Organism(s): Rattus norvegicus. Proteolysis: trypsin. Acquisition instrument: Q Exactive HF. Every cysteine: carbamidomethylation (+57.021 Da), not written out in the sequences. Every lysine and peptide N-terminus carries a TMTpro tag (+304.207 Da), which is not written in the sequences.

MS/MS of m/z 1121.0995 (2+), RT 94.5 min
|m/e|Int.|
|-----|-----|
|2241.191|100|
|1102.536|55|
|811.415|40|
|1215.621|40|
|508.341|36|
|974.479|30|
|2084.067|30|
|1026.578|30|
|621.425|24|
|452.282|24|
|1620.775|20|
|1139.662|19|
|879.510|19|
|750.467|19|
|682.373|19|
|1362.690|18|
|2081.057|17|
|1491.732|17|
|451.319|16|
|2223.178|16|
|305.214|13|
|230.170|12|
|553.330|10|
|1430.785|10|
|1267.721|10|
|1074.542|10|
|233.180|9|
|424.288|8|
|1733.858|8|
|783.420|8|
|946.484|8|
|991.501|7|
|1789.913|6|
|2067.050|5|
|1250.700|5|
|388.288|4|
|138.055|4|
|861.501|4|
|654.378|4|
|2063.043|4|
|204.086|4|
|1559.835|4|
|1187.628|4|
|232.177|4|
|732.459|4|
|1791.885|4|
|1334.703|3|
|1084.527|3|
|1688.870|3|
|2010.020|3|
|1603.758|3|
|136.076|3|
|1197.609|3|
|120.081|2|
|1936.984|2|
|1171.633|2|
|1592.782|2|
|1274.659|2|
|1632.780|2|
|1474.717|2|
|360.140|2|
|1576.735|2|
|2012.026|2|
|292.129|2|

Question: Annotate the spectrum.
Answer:
imm F	120.081
imm Y	136.076
internal YQ	292.129
intact tag	305.214
internal TEE	360.140
a1	424.288
y1	451.319
b1	452.282
y2	508.341
b2	553.330
y3	621.425
a3	654.378
b3	682.373
y4-H2O	732.459
y4	750.467
a4	783.420
b4	811.415
y5-H2O	861.501
y5	879.510
a5	946.484
b5	974.479
y6	1026.578
a6	1074.542
b6-H2O	1084.527
b6	1102.536
y7	1139.662
a7	1187.628
b7-H2O	1197.609
b7	1215.621
y8-NH3	1250.700
y8	1267.721
a8	1334.703
b8	1362.690
y9	1430.785
b9-NH3	1474.717
b9	1491.732
y10	1559.835
a10	1592.782
b10-NH3	1603.758
b10	1620.775
y11	1688.870
b11	1733.858
y12	1789.913
prec	2241.191

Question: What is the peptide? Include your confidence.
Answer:
  FTEEYQLFEELGK (confidence 99%)